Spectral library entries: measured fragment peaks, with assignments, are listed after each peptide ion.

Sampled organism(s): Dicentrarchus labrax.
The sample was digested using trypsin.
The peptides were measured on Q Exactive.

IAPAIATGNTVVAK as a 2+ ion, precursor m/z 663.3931
-----
101.071 ... 9
129.102 ... 9 "y1-H2O"
130.086 ... 4 "y1-NH3"
136.076 ... 10
141.102 ... 38 "int(AP-CO)"
143.081 ... 10
147.113 ... 9 "y1"
157.134 ... 15 "a2"
169.097 ... 100 "int(AP)"
185.128 ... 13 "b2"
191.085 ... 10
218.150 ... 14 "y2"
219.080 ... 17
240.134 ... 10 "int(APA)"
254.186 ... 6 "a3"
282.181 ... 44 "b3"
317.218 ... 14 "y3"
318.148 ... 11
325.223 ... 13 "a4"
353.218 ... 31 "b4"
389.185 ... 6
416.287 ... 4 "y4"
466.302 ... 4 "b5"
526.261 ... 6
562.328 ... 6 "y12-H2O^2+"
571.332 ... 23 "y12^2+"
594.272 ... 6
625.331 ... 6
688.398 ... 25 "y7"
709.299 ... 8
789.445 ... 44 "y8"
840.339 ... 16
842.472 ... 6 "y9-H2O"
845.453 ... 4
860.482 ... 67 "y9"
939.406 ... 9
973.567 ... 33 "y10"
1010.446 ... 12
1044.604 ... 16 "y11"
1141.657 ... 8 "y12"
-----
Estimated probability: 99%

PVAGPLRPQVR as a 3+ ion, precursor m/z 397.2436
-----
84.045 ... 8 "imm Q-NH3"
84.081 ... 12
86.097 ... 11 "imm L/I"
87.056 ... 14
88.040 ... 7
102.055 ... 6
116.071 ... 4
120.081 ... 35
129.066 ... 4 "int(AG)"
129.102 ... 20
130.086 ... 5
147.113 ... 6
155.081 ... 4 "int(GP)"
157.061 ... 4
169.134 ... 56 "a2"
174.087 ... 5
175.119 ... 16 "y1"
189.087 ... 5
197.129 ... 12 "b2"
221.128 ... 13
275.208 ... 6
276.171 ... 5
346.140 ... 4
370.203 ... 5
422.276 ... 5
424.758 ... 10 "y7-NH3^2+"
433.272 ... 4 "y7^2+"
443.737 ... 8
453.269 ... 10 "y8-NH3^2+"
461.783 ... 14 "y8^2+"
488.788 ... 4 "y9-NH3^2+"
497.301 ... 100 "y9^2+"
499.298 ... 18 "y4"
523.324 ... 9
546.836 ... 55 "y10^2+"
638.373 ... 5 "y5-NH3"
652.366 ... 4
739.398 ... 14
751.457 ... 4 "y6-NH3"
791.489 ... 4
-----
Estimated probability: 99%